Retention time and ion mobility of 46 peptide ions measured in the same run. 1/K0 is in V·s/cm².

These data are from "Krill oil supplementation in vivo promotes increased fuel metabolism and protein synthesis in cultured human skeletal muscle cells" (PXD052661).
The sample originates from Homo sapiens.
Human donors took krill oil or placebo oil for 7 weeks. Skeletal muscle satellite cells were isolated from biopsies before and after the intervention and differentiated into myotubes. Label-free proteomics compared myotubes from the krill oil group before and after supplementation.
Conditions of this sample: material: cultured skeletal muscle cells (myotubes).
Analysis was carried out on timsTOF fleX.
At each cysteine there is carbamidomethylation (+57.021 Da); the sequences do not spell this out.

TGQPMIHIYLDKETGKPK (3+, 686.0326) RT 19.1 min; 1/K0 = 0.864
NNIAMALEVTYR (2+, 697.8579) RT 32.4 min; 1/K0 = 0.954
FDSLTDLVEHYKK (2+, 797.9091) RT 30.0 min; 1/K0 = 0.989
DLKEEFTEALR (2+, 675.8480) RT 31.5 min; 1/K0 = 0.911
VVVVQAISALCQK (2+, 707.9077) RT 33.6 min; 1/K0 = 0.973
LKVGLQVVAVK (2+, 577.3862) RT 24.6 min; 1/K0 = 0.914
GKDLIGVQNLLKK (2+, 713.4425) RT 24.0 min; 1/K0 = 0.990
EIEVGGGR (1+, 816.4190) RT 9.3 min; 1/K0 = 1.152
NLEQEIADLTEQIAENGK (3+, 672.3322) RT 56.2 min; 1/K0 = 0.869
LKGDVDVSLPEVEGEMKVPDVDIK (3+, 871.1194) RT 39.0 min; 1/K0 = 0.926
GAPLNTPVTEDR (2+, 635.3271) RT 17.0 min; 1/K0 = 0.858
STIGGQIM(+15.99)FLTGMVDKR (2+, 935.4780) RT 40.2 min; 1/K0 = 1.131
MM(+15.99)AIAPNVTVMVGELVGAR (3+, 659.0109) RT 55.1 min; 1/K0 = 0.920
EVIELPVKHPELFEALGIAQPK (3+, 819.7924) RT 45.0 min; 1/K0 = 0.999
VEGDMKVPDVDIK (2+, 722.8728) RT 23.8 min; 1/K0 = 0.940
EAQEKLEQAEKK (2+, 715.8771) RT 2.7 min; 1/K0 = 0.924
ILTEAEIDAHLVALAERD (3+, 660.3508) RT 41.1 min; 1/K0 = 0.879
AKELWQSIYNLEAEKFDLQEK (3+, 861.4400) RT 41.7 min; 1/K0 = 0.981
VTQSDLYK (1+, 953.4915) RT 10.8 min; 1/K0 = 1.275
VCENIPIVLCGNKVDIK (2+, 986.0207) RT 32.3 min; 1/K0 = 1.139
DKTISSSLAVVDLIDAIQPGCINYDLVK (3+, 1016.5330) RT 59.2 min; 1/K0 = 1.004
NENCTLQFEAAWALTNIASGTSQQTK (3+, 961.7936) RT 51.7 min; 1/K0 = 1.045
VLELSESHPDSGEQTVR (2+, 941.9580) RT 16.6 min; 1/K0 = 1.078
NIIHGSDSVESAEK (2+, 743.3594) RT 10.9 min; 1/K0 = 0.916
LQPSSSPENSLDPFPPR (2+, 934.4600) RT 30.0 min; 1/K0 = 1.045
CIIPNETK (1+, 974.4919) RT 14.8 min; 1/K0 = 1.272
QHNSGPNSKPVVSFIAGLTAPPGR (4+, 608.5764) RT 32.7 min; 1/K0 = 0.865
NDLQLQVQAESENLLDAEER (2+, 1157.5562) RT 40.1 min; 1/K0 = 1.146
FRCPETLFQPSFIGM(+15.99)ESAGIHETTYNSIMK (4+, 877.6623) RT 40.3 min; 1/K0 = 0.976
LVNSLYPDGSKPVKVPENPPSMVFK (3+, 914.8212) RT 32.1 min; 1/K0 = 0.973
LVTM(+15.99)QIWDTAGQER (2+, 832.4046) RT 27.6 min; 1/K0 = 0.983
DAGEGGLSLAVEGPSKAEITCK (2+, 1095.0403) RT 27.7 min; 1/K0 = 1.149
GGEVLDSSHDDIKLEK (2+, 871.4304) RT 16.8 min; 1/K0 = 1.045
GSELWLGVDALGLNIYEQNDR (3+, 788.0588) RT 55.5 min; 1/K0 = 0.940
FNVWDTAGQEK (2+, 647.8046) RT 24.6 min; 1/K0 = 0.871
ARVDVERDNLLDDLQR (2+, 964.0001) RT 25.9 min; 1/K0 = 1.050
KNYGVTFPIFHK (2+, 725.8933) RT 25.7 min; 1/K0 = 0.941
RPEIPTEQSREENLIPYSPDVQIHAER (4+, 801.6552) RT 27.9 min; 1/K0 = 0.937
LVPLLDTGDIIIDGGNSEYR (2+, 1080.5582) RT 50.3 min; 1/K0 = 1.116
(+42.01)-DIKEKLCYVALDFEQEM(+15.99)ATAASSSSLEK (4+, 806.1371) RT 55.0 min; 1/K0 = 0.905
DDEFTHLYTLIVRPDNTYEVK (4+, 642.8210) RT 46.1 min; 1/K0 = 0.868
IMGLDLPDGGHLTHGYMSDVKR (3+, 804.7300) RT 30.2 min; 1/K0 = 0.904
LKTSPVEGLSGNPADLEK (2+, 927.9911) RT 23.4 min; 1/K0 = 1.035
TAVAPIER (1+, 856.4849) RT 11.7 min; 1/K0 = 1.226
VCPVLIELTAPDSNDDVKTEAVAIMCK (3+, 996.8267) RT 46.2 min; 1/K0 = 1.002
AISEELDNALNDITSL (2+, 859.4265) RT 58.1 min; 1/K0 = 0.993